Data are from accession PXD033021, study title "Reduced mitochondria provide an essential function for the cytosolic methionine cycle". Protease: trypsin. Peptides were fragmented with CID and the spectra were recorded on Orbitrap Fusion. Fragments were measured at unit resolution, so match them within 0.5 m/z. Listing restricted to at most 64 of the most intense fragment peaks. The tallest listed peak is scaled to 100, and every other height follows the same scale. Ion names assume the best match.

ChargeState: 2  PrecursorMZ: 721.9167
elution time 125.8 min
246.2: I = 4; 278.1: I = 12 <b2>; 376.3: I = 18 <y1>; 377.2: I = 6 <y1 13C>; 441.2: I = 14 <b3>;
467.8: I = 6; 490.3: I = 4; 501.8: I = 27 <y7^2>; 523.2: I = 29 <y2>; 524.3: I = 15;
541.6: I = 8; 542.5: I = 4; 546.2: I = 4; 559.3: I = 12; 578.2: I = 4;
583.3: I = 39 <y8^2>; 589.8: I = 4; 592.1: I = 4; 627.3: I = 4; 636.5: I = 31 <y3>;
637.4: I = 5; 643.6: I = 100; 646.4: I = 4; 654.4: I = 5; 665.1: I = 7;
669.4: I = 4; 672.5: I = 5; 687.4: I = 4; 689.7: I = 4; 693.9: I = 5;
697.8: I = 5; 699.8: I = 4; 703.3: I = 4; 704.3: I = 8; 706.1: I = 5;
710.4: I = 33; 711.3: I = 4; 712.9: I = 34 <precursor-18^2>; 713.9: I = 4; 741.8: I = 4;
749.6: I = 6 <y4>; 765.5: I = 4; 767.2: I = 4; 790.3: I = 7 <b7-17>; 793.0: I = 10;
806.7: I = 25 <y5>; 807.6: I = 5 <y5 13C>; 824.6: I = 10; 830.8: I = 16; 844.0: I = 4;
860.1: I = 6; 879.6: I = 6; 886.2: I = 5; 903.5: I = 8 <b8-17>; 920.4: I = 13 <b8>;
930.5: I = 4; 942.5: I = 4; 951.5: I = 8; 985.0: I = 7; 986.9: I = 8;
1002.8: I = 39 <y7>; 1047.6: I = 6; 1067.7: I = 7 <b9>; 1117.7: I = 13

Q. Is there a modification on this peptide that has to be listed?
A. Yes. Reportable: a TMT 6/10/11-plex tag on K10.

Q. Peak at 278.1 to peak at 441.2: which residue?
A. The distance between the peaks is 163.1, which fits the residue mass of tyrosine (Y), 163.1.

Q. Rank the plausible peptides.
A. YNYPVGLLFK(tmt) (very high, 99%)

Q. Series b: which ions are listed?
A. b2, b3, b8 and b9.

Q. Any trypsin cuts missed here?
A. No missed sites.